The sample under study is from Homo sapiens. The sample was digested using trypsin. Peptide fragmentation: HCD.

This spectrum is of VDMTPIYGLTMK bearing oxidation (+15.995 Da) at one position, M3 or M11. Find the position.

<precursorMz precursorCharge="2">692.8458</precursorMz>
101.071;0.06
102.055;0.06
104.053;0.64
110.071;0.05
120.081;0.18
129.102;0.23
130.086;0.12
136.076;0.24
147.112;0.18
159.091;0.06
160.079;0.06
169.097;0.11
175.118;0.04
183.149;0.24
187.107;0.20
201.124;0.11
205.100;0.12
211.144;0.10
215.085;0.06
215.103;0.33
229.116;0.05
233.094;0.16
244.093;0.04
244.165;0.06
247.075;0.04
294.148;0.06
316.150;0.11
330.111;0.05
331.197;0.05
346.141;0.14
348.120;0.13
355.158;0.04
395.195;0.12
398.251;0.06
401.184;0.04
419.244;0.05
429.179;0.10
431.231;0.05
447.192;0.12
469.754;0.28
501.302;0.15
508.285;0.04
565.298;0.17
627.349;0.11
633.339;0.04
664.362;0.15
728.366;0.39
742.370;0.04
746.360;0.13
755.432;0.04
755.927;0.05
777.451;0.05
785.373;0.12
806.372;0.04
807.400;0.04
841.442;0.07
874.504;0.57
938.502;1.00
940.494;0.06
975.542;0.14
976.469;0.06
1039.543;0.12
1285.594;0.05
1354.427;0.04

For y8²⁺ at 469.754, y6 at 728.366 and y8 at 938.502, M11 gives a match and placement on M3 gives none. The modified residue is M11: VDMTPIYGLTM(ox)K.

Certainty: confident
Peak annotations: 147.112 y1, 294.148 y2, 395.195 y3, 508.285 y4, 565.298 y5, 728.366 y6, 841.442 y7, 938.502 y8, 469.754 y8²⁺, 1039.543 y9, 1285.594 y11, 215.103 b2, 346.141 b3, 447.192 b4, 129.102 y1-H2O, 130.086 y1-NH3, 331.197 y3-CH4SO, 501.302 y5-CH4SO, 664.362 y6-CH4SO, 777.451 y7-CH4SO, 874.504 y8-CH4SO, 429.179 b4-H2O, 187.107 a2, 183.149 int PI-CO, 205.100 int MT-CO, 211.144 int PI, 215.085 int MT-H2O, 233.094 int MT, 247.075 int DM, 330.111 int DMT-H2O, 348.120 int DMT, 431.231 int PIYG, 104.053 imm(M), 136.076 imm(Y)